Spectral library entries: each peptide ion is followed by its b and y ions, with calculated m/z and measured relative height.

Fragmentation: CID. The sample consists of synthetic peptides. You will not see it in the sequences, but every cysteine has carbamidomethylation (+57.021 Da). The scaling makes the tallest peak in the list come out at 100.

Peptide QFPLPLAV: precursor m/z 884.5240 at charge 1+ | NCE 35
373.187;2 b3
399.260;50 y4
486.271;10 b4
512.344;1 y5
609.397;100 y6
696.408;15 b6
756.465;3 y7
767.445;32 b7

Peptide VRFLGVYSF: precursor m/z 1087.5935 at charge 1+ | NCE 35
403.245;11 b3
416.182;5 y3
515.250;2 y4
516.329;18 b4
572.271;4 y5
573.351;17 b5
672.419;31 b6
685.356;6 y6
832.424;8 y7
835.482;54 b7
922.515;100 b8
988.525;15 y8

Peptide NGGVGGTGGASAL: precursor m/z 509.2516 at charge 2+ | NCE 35
203.139;12 y2
229.093;4 b3
290.171;13 y3
328.162;60 b4
361.208;4 y4
385.183;19 b5
418.230;13 y5
442.204;13 b6
475.251;35 y6
543.252;13 b7
576.299;13 y7
600.274;8 b8
633.320;29 y8
657.295;6 b9
690.342;100 y9
728.332;27 b10
789.410;6 y10
815.364;25 b11
846.432;4 y11
886.401;79 b12

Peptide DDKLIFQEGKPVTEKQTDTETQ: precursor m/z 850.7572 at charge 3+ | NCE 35
248.124;4 y2
359.156;6 b3
430.729;1 b7++
472.240;16 b4
478.214;4 y4
540.246;2 y9++
585.324;26 b5
587.809;2 b10++
590.770;8 y10++
593.241;4 y5
636.335;2 b11++
640.304;2 y11++
685.869;6 b12++
688.831;12 y12++
694.289;6 y6
732.393;11 b6
736.393;7 b13++
752.878;4 y13++
781.389;17 y14++
800.914;13 b14++
822.348;10 y7
860.451;6 b7
864.962;6 b15++
909.939;8 y16++
928.991;8 b16++
950.443;8 y8
979.515;12 b17++
983.474;50 y17++
989.494;11 b8
1037.029;50 b18++
1040.016;46 y18++
1046.515;8 b9
1079.485;5 y9
1087.552;16 b19++
1096.558;32 y19++
1152.074;99 b20++
1160.605;2 y20++
1174.610;19 b10
1180.533;12 y10
1202.598;100 b21++
1279.601;2 y11
1370.731;3 b12
1376.654;17 y12
1471.779;1 b13
1600.822;2 b14

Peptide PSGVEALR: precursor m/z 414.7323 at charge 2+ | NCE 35
175.119;5 y1
185.092;26 b2
242.114;7 b3
288.203;4 y2
322.690;1 y6++
341.182;20 b4
359.240;17 y3
470.225;9 b5
488.283;51 y4
541.262;3 b6
587.351;11 y5
644.373;100 y6
654.346;3 b7
731.405;66 y7

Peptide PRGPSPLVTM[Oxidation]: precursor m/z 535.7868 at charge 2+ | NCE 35
166.053;17 y1
254.161;5 b2
267.101;59 y2
296.664;1 b6++
353.206;4 b7++
366.169;10 y3
402.740;11 b8++
453.264;22 b9++
479.253;1 y4
495.267;29 b5
576.306;16 y5
705.404;31 b7
760.391;1 y7
804.473;100 b8
817.412;5 y8
905.520;24 b9

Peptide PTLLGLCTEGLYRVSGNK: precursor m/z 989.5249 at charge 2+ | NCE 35
312.192;11 b3
318.177;5 y3
405.209;16 y4
425.276;11 b4
482.297;10 b5
497.277;3 y9++
504.278;13 y5
561.799;2 y10++
595.381;20 b6
612.323;6 y11++
660.379;34 y6
692.338;6 y12++
737.890;16 b13++
748.880;7 y13++
755.412;8 b7
777.391;38 y14++
787.424;10 b14++
823.442;42 y7
830.940;7 b15++
833.933;60 y15++
856.460;6 b8
859.451;6 b16++
890.475;73 y16++
916.472;42 b17++
936.526;28 y8
940.999;35 y17++
993.548;27 y9
1042.524;5 b10
1122.590;38 y10
1155.608;7 b11
1223.638;61 y11
1318.671;8 b12
1383.669;96 y12
1474.772;25 b13
1496.753;25 y13
1553.774;100 y14
1573.841;24 b14
1660.873;13 b15
1666.858;16 y15
1717.894;5 b16
1779.942;2 y16
1831.937;3 b17

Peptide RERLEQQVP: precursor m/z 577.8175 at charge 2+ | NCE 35
286.151;10 b2
343.198;4 y3
406.722;13 b6++
442.252;8 b3
471.256;96 y4
499.767;7 y8++
520.286;100 b8++
555.336;51 b4
684.379;12 b5
812.437;2 b6
869.484;5 y7
998.527;5 y8
1039.564;3 b8

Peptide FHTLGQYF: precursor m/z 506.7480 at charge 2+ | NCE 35
166.086;47 y1
278.648;7 b5++
285.135;6 b2
329.150;72 y2
342.677;58 b6++
386.182;5 b3
424.208;46 b7++
433.214;4 y7++
457.208;3 y3
499.266;7 b4
514.230;2 y4
556.288;4 b5
627.314;4 y5
684.346;71 b6
728.361;5 y6
847.410;100 b7

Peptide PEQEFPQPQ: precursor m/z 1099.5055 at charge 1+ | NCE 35
355.161;9 b3
469.241;52 y4
484.204;7 b4
616.309;18 y5
631.272;36 b5
728.325;7 b6
745.352;6 y6
856.384;100 b7
873.410;7 y7
953.436;13 b8

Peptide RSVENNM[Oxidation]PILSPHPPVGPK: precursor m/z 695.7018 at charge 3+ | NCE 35
343.209;40 b3
350.672;15 b6++
366.214;25 y7++
414.740;40 y8++
424.190;50 b7++
458.256;15 y9++
472.251;20 b4
497.308;15 y5
514.798;30 y10++
529.258;15 b9++
571.340;5 y11++
585.800;15 b10++
586.294;15 b5
594.361;100 y6
619.866;55 y12++
629.316;15 b11++
677.843;30 b12++
700.337;20 b6
731.420;25 y7
746.372;35 b13++
807.427;10 y15++
828.473;90 y8
847.373;95 b7
892.959;20 b16++
915.505;95 y9
921.470;15 b17++
964.999;5 y18++
1028.589;90 y10
1057.510;25 b9
1170.594;15 b10
1238.726;25 y12
1257.626;20 b11

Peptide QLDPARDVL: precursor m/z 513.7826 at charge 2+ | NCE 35
231.170;2 y2
242.150;11 b2
335.698;27 y6++
341.188;2 b6++
346.197;1 y3
357.177;13 b3
393.211;9 y7++
398.701;7 b7++
448.235;100 b8++
454.230;1 b4
502.298;3 y4
573.336;3 y5
670.388;54 y6
681.368;2 b6
785.415;36 y7
796.395;2 b7
895.463;6 b8

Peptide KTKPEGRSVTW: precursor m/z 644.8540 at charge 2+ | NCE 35
205.097;1 y1
230.150;10 b2
306.145;6 y2
353.188;1 y6++
358.245;8 b3
455.298;2 b4
466.235;7 y8++
492.245;11 y4
530.283;40 y9++
542.809;32 b10++
580.807;27 y10++
584.340;7 b5
705.368;15 y6
834.410;3 y7
931.463;100 y8
983.563;5 b9
1059.558;9 y9
1160.606;10 y10

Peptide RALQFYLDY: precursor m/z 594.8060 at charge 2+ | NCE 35
182.081;17 y1
297.108;53 y2
341.230;5 b3
390.214;9 b6++
410.192;19 y3
446.756;24 b7++
469.288;29 b4
504.269;50 b8++
573.255;20 y4
616.357;34 b5
720.324;15 y5
779.420;54 b6
848.383;3 y6
892.504;100 b7
1007.531;73 b8